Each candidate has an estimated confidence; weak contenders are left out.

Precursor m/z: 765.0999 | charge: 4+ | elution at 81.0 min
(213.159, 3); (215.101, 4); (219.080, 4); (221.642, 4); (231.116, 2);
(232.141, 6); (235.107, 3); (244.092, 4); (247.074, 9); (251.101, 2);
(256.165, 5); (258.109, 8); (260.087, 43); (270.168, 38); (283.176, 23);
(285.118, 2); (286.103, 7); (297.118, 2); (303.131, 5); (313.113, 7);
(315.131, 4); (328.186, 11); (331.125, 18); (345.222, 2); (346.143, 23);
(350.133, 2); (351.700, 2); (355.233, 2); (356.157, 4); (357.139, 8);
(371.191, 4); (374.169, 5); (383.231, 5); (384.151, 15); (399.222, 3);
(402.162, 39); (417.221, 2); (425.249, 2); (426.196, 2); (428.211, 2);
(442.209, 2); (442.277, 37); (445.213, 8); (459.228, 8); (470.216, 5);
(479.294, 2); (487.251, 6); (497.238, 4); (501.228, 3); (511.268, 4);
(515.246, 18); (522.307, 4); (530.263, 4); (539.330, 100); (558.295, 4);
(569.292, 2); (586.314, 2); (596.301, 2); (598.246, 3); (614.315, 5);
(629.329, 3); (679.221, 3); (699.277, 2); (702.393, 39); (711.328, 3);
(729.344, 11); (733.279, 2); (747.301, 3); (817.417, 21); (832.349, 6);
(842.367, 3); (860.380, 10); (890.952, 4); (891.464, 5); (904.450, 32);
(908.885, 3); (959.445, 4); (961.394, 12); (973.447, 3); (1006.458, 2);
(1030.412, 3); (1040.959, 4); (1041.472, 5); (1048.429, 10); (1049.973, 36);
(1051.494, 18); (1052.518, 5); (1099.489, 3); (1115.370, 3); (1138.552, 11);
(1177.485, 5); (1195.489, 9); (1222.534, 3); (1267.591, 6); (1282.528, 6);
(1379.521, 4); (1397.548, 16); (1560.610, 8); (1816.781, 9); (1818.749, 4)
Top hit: SGDAAIVDMVPGKPMC[+119.0041]VESFSDYPPLGR
Certainty: 85%
Monoisotopic mass: 3056.3752 Da; Precursor error: -1.5 ppm
Fragment matches: 232.141 is y2 +GR, 345.222 is y3 +L, 442.277 is y4 +P, 221.642 is y4^2+, 539.330 is y5 +P, 270.168 is y5^2+, 702.393 is y6 +Y, 351.700 is y6^2+, 817.417 is y7 +D, 904.450 is y8 +S, 1138.552 is y10 +SF, 1267.591 is y11 +E, 1816.781 is y15, 908.885 is y15^2+, 1049.973 is y18^2+ +PGK, 1222.534 is y21^2+ +DMV, 260.087 is b3 +SGD, 331.125 is b4 +A, 402.162 is b5 +A, 515.246 is b6 +I, 614.315 is b7 +V, 729.344 is b8 +D, 860.380 is b9 +M, 959.445 is b10 +V, 425.249 is y4-NH3, 522.307 is y5-NH3, 1040.959 is y18-H2O^2+, 313.113 is b4-H2O, 384.151 is b5-H2O, 497.238 is b6-H2O, 596.301 is b7-H2O, 711.328 is b8-H2O, 842.367 is b9-H2O, 303.131 is a4, 374.169 is a5, 487.251 is a6, 213.159 is IV internal, 215.101 is VD internal, 219.080 is DM-CO internal, 231.116 is MV internal, 235.107 is SF internal, 244.092 is GDA internal, 247.074 is DM internal, 256.165 is AAI internal, 258.109 is DAA internal, 283.176 is PGK internal, 315.131 is GDAA internal, 328.186 is IVD internal, 346.143 is VDM internal, 350.133 is FSD internal, 355.233 is AAIV internal, 371.191 is DAAI internal, 399.222 is AIVD internal, 445.213 is VDMV internal, 459.228 is IVDM internal, 511.268 is PGKPM internal, 679.221 is PMC[+119.0041]VE internal, 733.279 is PGKPMC[+119.0041] internal

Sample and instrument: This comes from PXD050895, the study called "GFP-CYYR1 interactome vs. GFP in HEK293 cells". The sample under study is from Homo sapiens. Sample conditions: strain: HEK293; material: cell lysate; extract: GFP-Trap affinity pull-down. The peptides come from proteins digested with trypsin. The fragmentation method was HCD, and the measurements were made on Q Exactive HF-X.